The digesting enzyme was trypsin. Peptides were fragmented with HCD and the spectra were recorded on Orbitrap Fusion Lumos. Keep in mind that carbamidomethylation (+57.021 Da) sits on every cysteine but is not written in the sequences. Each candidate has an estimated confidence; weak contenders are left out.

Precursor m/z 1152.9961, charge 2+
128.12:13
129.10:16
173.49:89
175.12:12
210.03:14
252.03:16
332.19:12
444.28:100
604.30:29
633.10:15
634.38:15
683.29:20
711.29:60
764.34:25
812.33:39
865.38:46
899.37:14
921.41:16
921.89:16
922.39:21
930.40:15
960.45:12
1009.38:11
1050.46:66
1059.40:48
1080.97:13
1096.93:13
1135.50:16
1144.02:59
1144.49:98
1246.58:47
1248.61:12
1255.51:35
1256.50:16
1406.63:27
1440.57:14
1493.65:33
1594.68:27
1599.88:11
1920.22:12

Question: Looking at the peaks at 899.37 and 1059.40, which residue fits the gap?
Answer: Observed 160.03, residue mass 160.03, matched to cysteine (C) with carbamidomethylation.

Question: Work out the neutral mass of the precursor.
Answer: Applying (m/z − 1.00728) × 2 yields 2303.978 Da.

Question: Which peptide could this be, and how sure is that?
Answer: IGCDQHTSCPVGQTCCPSLK
P(correct): 99%

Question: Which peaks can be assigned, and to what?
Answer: y4+ at 444.28; precursor-NH3++ at 1144.49; y9+ at 1050.46; b6+ at 711.29; b9+ at 1059.40; y11+ at 1246.58; y7+ at 865.38; b7+ at 812.33; b11+ at 1255.51; y13+ at 1493.65; y5+ at 604.30; y12+ at 1406.63; y14+ at 1594.68; y6+ at 764.34; y16-NH3++ isotope at 922.39; y1-H2O+ at 129.10; y16-NH3++ at 921.89; y16-H2O++ at 921.41; y16++ at 930.40; b13+ at 1440.57; b8+ at 899.37

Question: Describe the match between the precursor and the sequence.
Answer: Error in ppm: +0.9 (calculated m/z 1152.9950).

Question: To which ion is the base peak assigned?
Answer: m/z 444.28 is assigned as y4+, that is, the last 4 residues (PSLK), charge 1+.